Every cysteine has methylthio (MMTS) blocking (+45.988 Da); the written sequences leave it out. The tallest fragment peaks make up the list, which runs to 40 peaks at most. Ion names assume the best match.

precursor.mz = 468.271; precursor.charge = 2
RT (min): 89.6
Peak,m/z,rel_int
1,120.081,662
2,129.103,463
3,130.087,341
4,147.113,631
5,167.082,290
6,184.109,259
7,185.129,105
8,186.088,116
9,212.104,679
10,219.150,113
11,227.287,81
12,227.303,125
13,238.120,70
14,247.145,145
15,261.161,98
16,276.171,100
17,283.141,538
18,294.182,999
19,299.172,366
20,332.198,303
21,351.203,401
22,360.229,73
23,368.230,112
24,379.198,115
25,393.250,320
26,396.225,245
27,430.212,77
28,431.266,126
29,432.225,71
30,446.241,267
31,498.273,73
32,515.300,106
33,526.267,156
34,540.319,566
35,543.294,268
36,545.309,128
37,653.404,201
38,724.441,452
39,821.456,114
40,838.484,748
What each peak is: y_1 = 147.113, y_2 = 294.182, y_3 = 393.250, y_4 = 540.319, y_5 = 653.404, y_6 = 724.441, y_7 = 838.484, b_2 = 212.104, b_3 = 283.141, b_4 = 396.225, b_5 = 543.294, y_1-H2O = 129.103, y_1-NH3 = 130.087, y_2-H2O = 276.171, y_7-NH3 = 821.456, b_4-NH3 = 379.198, b_5-NH3 = 526.267, a_2 = 184.109, a_4 = 368.230, a_5 = 515.300, int. AI = 185.129, int. NA = 186.088, int. FV-CO = 219.150, int. FV = 247.145, int. IF = 261.161, int. NAI = 299.172, int. AIF = 332.198, int. IFV = 360.229, int. AIFV = 431.266, int. NAIF = 446.241, imm F = 120.081
Sequences that fit: {"PNAIFVFK": "99%"}
PTMs: none; Molecular formula: C47H70N10O10; Share of listed intensity explained: 88%; Bonds covered: 7 of 7; Order taken from the database: none

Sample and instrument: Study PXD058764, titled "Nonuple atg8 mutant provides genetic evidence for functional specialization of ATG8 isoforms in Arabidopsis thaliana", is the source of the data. Organism(s): Arabidopsis thaliana. Sample conditions: strain: Col-0; material: seedlings, 7-day-old; extract: streptavidin pull-down of biotinylated proteins, on-bead trypsin digest. Digestion protease: trypsin. Instrument: Orbitrap Exploris 480 (fragmentation by HCD).